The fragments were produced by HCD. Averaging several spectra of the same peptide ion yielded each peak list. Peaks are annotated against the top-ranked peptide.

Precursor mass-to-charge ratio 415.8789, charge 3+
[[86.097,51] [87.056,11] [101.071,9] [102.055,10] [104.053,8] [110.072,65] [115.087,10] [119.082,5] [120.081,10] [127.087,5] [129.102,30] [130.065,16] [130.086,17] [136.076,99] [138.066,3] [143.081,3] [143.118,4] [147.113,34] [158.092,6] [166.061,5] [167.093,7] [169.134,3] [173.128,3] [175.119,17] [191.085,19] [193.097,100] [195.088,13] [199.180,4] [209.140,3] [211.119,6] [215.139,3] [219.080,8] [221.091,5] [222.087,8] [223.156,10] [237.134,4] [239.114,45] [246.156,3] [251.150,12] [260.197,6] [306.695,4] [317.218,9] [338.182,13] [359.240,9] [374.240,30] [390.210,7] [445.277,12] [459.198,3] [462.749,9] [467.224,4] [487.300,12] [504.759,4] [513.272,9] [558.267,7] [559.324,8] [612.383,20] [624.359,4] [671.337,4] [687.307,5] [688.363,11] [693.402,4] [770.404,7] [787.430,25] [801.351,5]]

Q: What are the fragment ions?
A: y1 +K (147.11), y2 +L (260.20), y3 +G (317.22), y4 +G (374.24), y5 +A (445.28), y6 +N (559.32), y7 +E (688.36), y8 +V (787.43), y9^2 +H (462.75), y10^2 +T (513.27), b2 +GY (221.09), b4 +TH (459.20), b5 +V (558.27), b6 +E (687.31), b7 +N (801.35), y1-H2O (129.10), y1-NH3 (130.09), y7-NH3 (671.34), y8-NH3 (770.40), y10-NH3^2 (504.76), a2 (193.10), int(HV-CO) (209.14), int(TH-CO) (211.12), int(HV) (237.13), int(TH) (239.11), int(THV) (338.18), int(THVE) (467.22), L/I immonium (86.10), N immonium (87.06), E immonium (102.06), H immonium (110.07), Y immonium (136.08)

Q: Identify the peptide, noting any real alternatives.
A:
- GYTHVENAGGLK | high, 99%

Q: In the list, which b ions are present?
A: b2, b4, b5, b6 and b7.